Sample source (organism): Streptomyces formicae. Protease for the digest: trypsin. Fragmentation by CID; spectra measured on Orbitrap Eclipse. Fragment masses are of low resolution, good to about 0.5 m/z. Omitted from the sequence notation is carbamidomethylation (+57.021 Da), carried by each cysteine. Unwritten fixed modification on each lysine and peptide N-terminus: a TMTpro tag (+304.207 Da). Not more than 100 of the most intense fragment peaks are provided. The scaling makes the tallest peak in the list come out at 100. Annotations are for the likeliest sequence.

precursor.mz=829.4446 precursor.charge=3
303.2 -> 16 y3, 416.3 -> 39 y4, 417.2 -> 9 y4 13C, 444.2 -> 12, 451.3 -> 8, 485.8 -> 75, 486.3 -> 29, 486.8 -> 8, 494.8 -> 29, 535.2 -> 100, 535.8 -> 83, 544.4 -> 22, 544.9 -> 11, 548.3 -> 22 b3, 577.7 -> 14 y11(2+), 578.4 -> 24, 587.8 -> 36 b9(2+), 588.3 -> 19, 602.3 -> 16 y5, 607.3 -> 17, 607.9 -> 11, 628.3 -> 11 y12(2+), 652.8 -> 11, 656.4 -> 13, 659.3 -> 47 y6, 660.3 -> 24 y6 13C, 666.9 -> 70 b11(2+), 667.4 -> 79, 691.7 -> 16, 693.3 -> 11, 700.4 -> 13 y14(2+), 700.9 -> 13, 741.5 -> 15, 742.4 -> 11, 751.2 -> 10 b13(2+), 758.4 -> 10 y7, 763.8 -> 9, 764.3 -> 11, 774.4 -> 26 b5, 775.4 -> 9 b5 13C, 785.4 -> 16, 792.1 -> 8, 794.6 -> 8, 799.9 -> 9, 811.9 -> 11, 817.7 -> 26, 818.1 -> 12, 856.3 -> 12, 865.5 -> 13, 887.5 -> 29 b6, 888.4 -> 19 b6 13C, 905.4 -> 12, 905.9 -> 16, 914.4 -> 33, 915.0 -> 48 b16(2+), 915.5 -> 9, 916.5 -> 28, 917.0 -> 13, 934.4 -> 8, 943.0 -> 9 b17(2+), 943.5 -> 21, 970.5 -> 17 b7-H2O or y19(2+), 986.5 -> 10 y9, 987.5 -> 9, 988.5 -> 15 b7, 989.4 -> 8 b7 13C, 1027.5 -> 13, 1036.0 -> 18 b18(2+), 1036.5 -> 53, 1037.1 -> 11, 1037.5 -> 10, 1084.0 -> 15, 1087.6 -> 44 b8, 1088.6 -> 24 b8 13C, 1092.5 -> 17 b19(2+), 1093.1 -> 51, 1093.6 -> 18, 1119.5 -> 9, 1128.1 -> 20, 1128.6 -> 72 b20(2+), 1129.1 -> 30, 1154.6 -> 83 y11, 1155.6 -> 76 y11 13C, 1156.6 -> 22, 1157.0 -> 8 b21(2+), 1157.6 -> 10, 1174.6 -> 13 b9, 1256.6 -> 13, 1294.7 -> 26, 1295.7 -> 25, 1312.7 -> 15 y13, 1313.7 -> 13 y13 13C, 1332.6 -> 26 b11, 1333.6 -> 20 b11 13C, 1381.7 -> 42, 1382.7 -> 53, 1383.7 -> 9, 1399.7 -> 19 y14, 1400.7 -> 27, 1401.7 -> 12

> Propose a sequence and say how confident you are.
AGDPEITVSGTPADLVGWLAGR - confident

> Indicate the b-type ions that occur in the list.
b3, b5, b6, b7, b8, b9, b11, b13, b16, b17, b18, b19, b20 and b21.

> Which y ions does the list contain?
y3, y4, y5, y6, y7, y9, y11, y12, y13 and y14.